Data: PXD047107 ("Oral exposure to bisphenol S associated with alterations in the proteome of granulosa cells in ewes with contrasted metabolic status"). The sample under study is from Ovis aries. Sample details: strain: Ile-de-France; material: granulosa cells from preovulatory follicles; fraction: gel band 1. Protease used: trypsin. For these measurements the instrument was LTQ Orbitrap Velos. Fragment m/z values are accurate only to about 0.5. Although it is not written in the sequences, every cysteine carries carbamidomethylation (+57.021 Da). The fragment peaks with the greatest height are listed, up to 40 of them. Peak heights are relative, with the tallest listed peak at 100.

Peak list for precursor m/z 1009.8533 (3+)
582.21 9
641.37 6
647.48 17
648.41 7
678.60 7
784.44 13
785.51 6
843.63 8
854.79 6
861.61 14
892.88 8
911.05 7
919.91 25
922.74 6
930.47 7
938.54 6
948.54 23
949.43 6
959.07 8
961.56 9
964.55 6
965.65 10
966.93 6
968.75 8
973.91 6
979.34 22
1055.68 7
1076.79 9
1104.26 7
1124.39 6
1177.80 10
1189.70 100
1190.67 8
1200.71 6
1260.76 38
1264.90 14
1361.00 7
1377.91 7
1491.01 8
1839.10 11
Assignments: nothing assigned
Possible identities: not identified
Measured neutral mass: 3026.538 Da